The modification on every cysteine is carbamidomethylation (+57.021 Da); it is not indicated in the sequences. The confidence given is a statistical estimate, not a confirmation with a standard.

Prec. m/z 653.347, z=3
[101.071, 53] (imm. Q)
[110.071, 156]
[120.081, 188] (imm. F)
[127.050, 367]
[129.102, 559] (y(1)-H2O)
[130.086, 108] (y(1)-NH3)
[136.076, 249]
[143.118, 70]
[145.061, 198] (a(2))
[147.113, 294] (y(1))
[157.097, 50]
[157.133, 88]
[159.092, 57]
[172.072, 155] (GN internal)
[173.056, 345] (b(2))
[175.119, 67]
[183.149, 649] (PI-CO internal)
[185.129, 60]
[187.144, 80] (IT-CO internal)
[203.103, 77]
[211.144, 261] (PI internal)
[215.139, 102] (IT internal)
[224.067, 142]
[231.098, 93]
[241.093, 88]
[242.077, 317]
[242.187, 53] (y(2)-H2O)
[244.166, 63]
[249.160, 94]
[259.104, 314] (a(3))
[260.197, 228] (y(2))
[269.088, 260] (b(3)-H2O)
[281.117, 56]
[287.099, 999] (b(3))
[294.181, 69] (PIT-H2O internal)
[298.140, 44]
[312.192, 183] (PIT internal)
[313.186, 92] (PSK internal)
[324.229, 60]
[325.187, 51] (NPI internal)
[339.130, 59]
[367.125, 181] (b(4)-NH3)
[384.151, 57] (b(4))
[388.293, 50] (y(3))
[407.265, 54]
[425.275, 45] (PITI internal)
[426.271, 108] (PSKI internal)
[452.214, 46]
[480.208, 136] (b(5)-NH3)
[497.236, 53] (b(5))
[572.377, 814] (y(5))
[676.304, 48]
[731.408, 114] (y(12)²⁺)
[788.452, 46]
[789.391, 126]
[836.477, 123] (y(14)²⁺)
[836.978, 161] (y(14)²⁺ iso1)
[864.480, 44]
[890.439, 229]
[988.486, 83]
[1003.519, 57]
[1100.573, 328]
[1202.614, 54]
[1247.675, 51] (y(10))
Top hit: N(deam)GNPITIFQERDPSKIK
Probability: 75%
Could also be: NGN(deam)PITIFQERDPSKIK (confidence 20%)
The doubt is over which residue is modified.
Protein match: Glyceraldehyde-3-phosphate dehydrogenase (GAPDH, P04406) | Location: 70-86 | Organism: Homo sapiens | Neutral mass: 1957.019 Da

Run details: The material is from Homo sapiens. Sample details: clinical group: histologically normal; time: adult; material: B cells; extract: basic reversed-phase peptide fractionation; method: basic reversed-phase fractionation, LTQ Orbitrap Velos; fraction: 23. Fragment ions were generated by HCD.